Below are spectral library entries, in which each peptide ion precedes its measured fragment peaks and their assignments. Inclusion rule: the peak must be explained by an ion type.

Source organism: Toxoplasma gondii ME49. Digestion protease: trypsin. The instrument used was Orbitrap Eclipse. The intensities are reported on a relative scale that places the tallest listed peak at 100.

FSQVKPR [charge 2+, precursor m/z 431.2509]
mz:84.044 ab:14 <imm(Q-NH3)>
mz:84.080 ab:32 <imm(K-NH3)>
mz:101.071 ab:29 <imm(Q)>
mz:120.081 ab:100 <imm(F)>
mz:129.112 ab:5 <imm(R)>
mz:175.119 ab:27 <y1>
mz:207.113 ab:34 <a2>
mz:216.098 ab:16 <int. SQ>
mz:235.109 ab:10 <b2>
mz:255.145 ab:8 <y2-NH3>
mz:272.172 ab:35 <y2>
mz:305.688 ab:32 <y5-NH3 2+>
mz:314.200 ab:9 <y5 2+>
mz:345.156 ab:11 <b3-H2O>
mz:348.712 ab:6 <y6-H2O 2+>
mz:357.717 ab:66 <y6 2+>
mz:363.163 ab:5 <b3>
mz:400.267 ab:38 <y3>
mz:422.243 ab:12 <p-H2O 2+>
mz:422.734 ab:6 <p-NH3 2+>
mz:499.336 ab:79 <y4>
mz:610.367 ab:13 <y5-NH3>
mz:627.395 ab:55 <y5>
mz:714.426 ab:56 <y6>
Assignment confidence: very high, 99%

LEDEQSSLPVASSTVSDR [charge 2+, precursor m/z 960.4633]
mz:175.117 ab:10 <y1>
mz:215.137 ab:3 <a2>
mz:217.080 ab:2 <int. ED-CO>
mz:240.096 ab:3 <int. EQ-H2O>
mz:243.132 ab:5 <b2>
mz:245.075 ab:6 <int. ED>
mz:258.107 ab:2 <int. EQ>
mz:355.122 ab:2 <int. DEQ-H2O>
mz:358.160 ab:6 <b3>
mz:373.135 ab:4 <int. DEQ>
mz:377.178 ab:4 <y3>
mz:459.206 ab:2 <a4>
mz:460.167 ab:1 <int. DEQS>
mz:476.247 ab:2 <y4>
mz:487.200 ab:3 <b4>
mz:502.177 ab:1 <int. EDEQ>
mz:577.289 ab:1 <y5>
mz:615.262 ab:2 <b5>
mz:664.327 ab:4 <y6>
mz:751.358 ab:7 <y7>
mz:771.311 ab:2 <b7-H2O>
mz:822.395 ab:10 <y8>
mz:921.462 ab:4 <y9>
mz:1000.505 ab:5 <y10-H2O>
mz:1001.489 ab:2 <y10-NH3>
mz:1018.516 ab:100 <y10>
mz:1131.600 ab:13 <y11>
mz:1218.633 ab:15 <y12>
mz:1287.649 ab:2 <y13-H2O>
mz:1305.666 ab:23 <y13>
mz:1416.704 ab:2 <y14-NH3>
mz:1433.722 ab:6 <y14>
mz:1677.804 ab:2 <y16>
Assignment confidence: very high, 99%

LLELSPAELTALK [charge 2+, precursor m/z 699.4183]
mz:129.102 ab:16 <y1-H2O>
mz:147.113 ab:10 <y1>
mz:169.097 ab:7 <int. PA>
mz:173.129 ab:8 <int. LS-CO>
mz:197.128 ab:8 <int. LT-H2O>
mz:199.181 ab:100 <a2>
mz:201.124 ab:13 <int. LS>
mz:215.139 ab:21 <int. LT>
mz:227.176 ab:77 <b2>
mz:243.134 ab:24 <int. LE>
mz:298.141 ab:12 <int. PAE>
mz:331.236 ab:7 <y3>
mz:356.219 ab:46 <b3>
mz:411.226 ab:10 <int. PAEL>
mz:421.754 ab:11 <y8 2+>
mz:432.282 ab:12 <y4>
mz:545.367 ab:9 <y5>
mz:583.310 ab:7 <int. PAELTA>
mz:842.500 ab:68 <y8>
mz:929.533 ab:52 <y9>
mz:1042.616 ab:23 <y10>
mz:1171.659 ab:19 <y11>
Assignment confidence: very high, 99%